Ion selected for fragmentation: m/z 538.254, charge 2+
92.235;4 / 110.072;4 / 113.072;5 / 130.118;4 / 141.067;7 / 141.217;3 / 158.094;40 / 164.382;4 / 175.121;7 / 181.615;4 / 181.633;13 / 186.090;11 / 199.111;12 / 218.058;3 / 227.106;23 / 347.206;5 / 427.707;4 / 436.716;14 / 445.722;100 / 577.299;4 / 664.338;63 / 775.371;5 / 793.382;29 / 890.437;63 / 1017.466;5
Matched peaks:
m/z 175.12: y1
m/z 347.21: y3
m/z 577.30: y5
m/z 664.34: y6
m/z 793.38: y7
m/z 890.44: y8
m/z 445.72: y8 2+
m/z 186.09: b2
m/z 775.37: y7-H2O
m/z 436.72: y8-H2O 2+
m/z 158.09: a2
m/z 199.11: int. PE-CO
m/z 227.11: int. PE
Best hit: NAPESTEATR (99%)
Modified residues: none
Chemical formula: C42H70N14O19
Bonds covered: 6 of 9
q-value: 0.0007
Stretches of unproven order: N1-A2, T6-E7, A8-T9

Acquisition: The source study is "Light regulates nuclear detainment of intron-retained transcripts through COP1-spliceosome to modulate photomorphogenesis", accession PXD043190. The biological source of the sample is Arabidopsis thaliana. Sample details: genotype: DCS3 overexpression (HA tag); treatment: immunoprecipitation bait DCS3 (HA tag). The digestion used trypsin. The peptide ions were fragmented by HCD; the mass spectrometer was Orbitrap Fusion.